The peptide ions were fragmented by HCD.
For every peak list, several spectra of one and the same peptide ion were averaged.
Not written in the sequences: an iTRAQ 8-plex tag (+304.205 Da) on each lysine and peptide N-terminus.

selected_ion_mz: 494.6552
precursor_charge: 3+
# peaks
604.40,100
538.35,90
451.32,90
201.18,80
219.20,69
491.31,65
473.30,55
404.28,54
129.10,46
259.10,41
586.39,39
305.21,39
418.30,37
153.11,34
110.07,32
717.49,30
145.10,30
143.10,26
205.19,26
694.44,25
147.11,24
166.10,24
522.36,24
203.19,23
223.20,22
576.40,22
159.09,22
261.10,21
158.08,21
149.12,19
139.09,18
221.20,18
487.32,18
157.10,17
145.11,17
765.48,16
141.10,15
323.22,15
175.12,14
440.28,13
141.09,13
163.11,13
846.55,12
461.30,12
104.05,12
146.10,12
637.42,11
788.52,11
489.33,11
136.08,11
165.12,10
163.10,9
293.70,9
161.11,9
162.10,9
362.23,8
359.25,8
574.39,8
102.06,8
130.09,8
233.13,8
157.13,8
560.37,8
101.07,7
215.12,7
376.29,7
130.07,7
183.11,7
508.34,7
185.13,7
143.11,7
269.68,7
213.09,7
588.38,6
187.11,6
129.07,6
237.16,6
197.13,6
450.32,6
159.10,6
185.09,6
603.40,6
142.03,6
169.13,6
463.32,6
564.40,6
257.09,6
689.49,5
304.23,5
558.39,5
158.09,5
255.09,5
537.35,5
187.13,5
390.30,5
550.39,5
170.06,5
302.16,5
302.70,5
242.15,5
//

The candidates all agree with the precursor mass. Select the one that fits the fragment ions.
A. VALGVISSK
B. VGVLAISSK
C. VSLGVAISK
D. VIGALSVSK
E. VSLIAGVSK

Option E.

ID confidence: 99%
Peak labels: 242.15 internal IAG, 269.68 y2^2, 305.21 intact tag, 376.29 a1, 404.28 b1, 451.32 y1, 463.32 a2, 473.30 b2-H2O, 487.32 y7-H2O^2, 491.31 b2, 538.35 y2, 576.40 a3, 586.39 b3-H2O, 604.40 b3, 637.42 y3, 689.49 a4, 694.44 y4, 717.49 b4, 765.48 y5, 788.52 b5